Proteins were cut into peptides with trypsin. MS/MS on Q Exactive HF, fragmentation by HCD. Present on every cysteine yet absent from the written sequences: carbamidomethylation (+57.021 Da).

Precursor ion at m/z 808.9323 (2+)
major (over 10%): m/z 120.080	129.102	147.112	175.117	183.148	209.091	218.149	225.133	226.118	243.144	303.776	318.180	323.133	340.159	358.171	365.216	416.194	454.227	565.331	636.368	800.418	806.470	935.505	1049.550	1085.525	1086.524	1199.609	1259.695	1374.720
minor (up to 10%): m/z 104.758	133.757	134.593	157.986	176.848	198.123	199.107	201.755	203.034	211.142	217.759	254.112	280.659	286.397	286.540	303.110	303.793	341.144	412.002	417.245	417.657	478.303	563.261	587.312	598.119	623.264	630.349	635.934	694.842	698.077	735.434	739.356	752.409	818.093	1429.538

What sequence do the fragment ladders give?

With m/z 808.9323 and charge 2+, the precursor has a neutral mass of 1615.850 Da.

Beginning at water plus a proton (19.018), read the y ions from the C-terminus:
y1 147.112: +128.094 = K
y2 218.149: +71.037 = A
y3 365.216: +147.067 = F
y4 478.303: +113.087 = L/I
y5 565.331: +87.028 = S
y6 636.368: +71.037 = A
y7 735.434: +99.066 = V
y8 806.470: +71.036 = A
y9 935.505: +129.035 = E
y10 1049.550: +114.045 = N
y12 1259.695: +210.145 = a gap that could be L/I + P
y13 1374.720: +115.025 = D
Beyond the last y ion, up to the whole peptide (MH+): 242.14 = a gap that could be E + L/I, or K + N

b series, N-terminal residue first, counted from a proton (1.007):
b2 243.144: +242.137 = a gap that could be E + L/I, or K + N
b3 358.171: +115.027 = D

These steps get as far as [242.137 Da]D[210.145 Da]NEAVASLFAK, leaving the gaps open. L is written for L/I.

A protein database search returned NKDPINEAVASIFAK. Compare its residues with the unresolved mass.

- NK: calculated 242.138, observed 242.137
- PI: calculated 210.137, observed 210.145
Its calculated mass is 1615.857 Da, and the precursor gives 1615.850.

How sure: 0.99
Peaks accounted for: 147.112: y1+ | 218.149: y2+ | 365.216: y3+ | 478.303: y4+ | 565.331: y5+ | 636.368: y6+ | 735.434: y7+ | 806.470: y8+ | 935.505: y9+ | 1049.550: y10+ | 1259.695: y12+ | 630.349: y12++ | 1374.720: y13+ | 243.144: b2+ | 358.171: b3+ | 129.102: y1-H2O+ | 225.133: b2-H2O+ | 226.118: b2-NH3+ | 340.159: b3-H2O+ | 341.144: b3-NH3+ | 800.418: parent-NH3++ | 183.148: int. PI-CO | 211.142: int. PI | 454.227: int. PINE | 120.080: imm(F)